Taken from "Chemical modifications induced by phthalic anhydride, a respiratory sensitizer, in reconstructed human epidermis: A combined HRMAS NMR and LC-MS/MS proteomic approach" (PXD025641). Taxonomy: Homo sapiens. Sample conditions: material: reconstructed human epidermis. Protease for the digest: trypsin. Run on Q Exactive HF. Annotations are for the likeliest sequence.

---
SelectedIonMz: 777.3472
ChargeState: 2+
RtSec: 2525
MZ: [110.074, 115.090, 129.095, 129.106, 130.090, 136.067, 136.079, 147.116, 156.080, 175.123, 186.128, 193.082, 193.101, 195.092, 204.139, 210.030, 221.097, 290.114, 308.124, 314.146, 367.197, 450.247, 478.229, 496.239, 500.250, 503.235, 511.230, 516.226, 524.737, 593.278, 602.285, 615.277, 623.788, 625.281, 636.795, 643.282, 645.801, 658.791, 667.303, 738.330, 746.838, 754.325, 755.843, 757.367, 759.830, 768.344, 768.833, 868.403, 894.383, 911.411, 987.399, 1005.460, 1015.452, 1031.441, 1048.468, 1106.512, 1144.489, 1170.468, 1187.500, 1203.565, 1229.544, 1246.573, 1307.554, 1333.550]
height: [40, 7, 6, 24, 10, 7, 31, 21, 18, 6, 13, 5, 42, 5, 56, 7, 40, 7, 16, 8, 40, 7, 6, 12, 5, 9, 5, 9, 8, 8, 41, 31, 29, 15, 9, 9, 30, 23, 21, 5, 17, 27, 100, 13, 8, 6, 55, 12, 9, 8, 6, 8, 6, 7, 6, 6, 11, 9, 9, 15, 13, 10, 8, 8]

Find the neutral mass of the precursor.
That works out to 1552.680 Da: (m/z − 1.00728) × 2.

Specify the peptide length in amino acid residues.
Length: 13 residues.

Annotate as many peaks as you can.
b3-18 290.114, b3 308.124, y3 367.197, y4-18 478.229, y4 496.239, y8-17^2 516.226, y8^2 524.737, y10-17^2 615.277, y10^2 623.788, y5 625.281, b6 643.282, y11-17^2 658.791, y11^2 667.303, y6 754.325, prec-18^2 768.344, prec-17^2 768.833, y7-17 894.383, y7 911.411, y8-17 1031.441, y8 1048.468, b10-17 1170.468, b10 1187.500, y10-17 1229.544, y10 1246.573

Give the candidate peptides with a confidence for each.
GYSPTHR(cit)EEEYGK
Confidence in the match: fairly confident

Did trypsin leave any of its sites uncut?
No.

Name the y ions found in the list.
y3, y4, y5, y6, y7, y8, y10 and y11.

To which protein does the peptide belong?
Filaggrin (FLG, P20930), residues 163 to 175.